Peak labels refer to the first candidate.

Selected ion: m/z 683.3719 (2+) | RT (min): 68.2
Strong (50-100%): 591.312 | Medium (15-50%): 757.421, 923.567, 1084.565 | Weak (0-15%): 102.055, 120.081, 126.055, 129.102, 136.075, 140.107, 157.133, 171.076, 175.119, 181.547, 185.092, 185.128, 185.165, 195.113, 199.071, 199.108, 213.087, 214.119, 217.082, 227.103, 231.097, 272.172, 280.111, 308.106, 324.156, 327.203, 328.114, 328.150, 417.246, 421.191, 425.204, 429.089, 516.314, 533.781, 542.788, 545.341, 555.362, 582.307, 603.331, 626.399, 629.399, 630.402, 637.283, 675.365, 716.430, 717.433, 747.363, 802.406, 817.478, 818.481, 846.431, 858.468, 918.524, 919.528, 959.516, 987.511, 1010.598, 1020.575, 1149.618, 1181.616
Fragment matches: 175.12 [y1 +R]; 545.34 [y4 +SK(prop)V]; 757.42 [y6 +PD]; 858.47 [y7 +T]; 987.51 [y8 +E]; 1084.57 [y9 +P]; 542.79 [y9^2]; 1181.62 [y10 +P]; 591.31 [y10^2]; 185.13 [b2 +IA]; 533.78 [y9-18^2]; 582.31 [y10-18^2]; 157.13 [a2]; 185.09 [int PD-28]; 195.11 [int PP]; 199.11 [int TP]; 213.09 [int PD]; 227.10 [int PE]; 231.10 [int ET]; 324.16 [int PPE]; 328.15 [int PET]; 425.20 [int PPET]; 637.28 [int PPETPD]; 102.06 [E immonium]
Rank 1: IAPPETPDSK(prop)VR [good]
Molecular formula: C60H100N16O20
Calculated monoisotopic mass: 1364.7300 Da
Precursor mass error: -0.5 ppm
Intensity explained: 54%
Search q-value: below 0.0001
Source protein: Insulin-like growth factor 2 mRNA-binding protein 1 (IGF2BP1, Q9NZI8)
Residues: 441-452
Protein's organism: Homo sapiens
Measured neutral mass: 1364.729 Da

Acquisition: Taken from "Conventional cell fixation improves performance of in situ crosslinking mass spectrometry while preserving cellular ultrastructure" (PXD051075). Species listed for the study: Escherichia coli and Homo sapiens. Conditions of this sample: strain: A549; material: cells; treatment: 4% formaldehyde fixation; dose: 1 mM labeling reagent; time: 30 min labeling; medium: Ham's F-12K with 10% FBS. Proteolysis: trypsin. The spectra come from Orbitrap Eclipse, and fragmentation was by HCD.